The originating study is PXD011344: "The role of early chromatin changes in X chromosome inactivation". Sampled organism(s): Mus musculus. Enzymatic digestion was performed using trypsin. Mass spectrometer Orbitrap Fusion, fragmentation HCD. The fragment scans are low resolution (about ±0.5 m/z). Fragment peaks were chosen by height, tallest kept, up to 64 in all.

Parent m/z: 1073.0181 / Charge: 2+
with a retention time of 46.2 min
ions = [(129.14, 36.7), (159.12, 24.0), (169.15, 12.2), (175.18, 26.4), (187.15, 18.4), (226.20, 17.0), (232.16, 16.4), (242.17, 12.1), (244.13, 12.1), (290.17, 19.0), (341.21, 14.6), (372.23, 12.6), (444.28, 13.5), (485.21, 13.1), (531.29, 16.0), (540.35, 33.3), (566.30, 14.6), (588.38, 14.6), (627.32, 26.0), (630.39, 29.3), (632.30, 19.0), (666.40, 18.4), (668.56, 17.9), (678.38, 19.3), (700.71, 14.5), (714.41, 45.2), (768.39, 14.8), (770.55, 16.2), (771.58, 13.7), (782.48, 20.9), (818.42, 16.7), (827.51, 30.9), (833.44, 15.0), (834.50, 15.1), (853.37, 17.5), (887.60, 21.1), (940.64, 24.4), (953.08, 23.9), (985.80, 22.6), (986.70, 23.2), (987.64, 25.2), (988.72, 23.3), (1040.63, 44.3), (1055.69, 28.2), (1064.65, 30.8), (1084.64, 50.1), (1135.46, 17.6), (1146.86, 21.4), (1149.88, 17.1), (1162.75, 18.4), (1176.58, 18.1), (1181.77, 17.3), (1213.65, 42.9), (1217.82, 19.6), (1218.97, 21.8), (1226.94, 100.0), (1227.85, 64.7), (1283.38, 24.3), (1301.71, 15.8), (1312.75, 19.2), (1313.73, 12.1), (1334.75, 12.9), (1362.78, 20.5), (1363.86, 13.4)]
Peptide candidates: {"SSAGSLESNVEGSIISSPHMR": 0.99}
Molecular formula: C87H145N27O34S
Precursor error: +2.3 ppm
Bond coverage: 9 of 20
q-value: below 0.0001
Protein: IQ motif and Sec7 domain 1 (Iqsec1, E9PUA3)
Position in protein: 923-943
Organism: Mus musculus
Precursor neutral mass: 2144.022 Da
Fragment ions:
1084.64: y10+
714.41: y6+
1213.65: y11+
540.35: y4+
827.51: y7+
175.18: b2+ or y1+
627.32: y5+
940.64: y8+
1312.75: y12+
632.30: b7+
1301.71: b14-NH3+
833.44: b9+
485.21: b6-H2O+
372.23: b5-H2O+
1313.73: y12+ isotope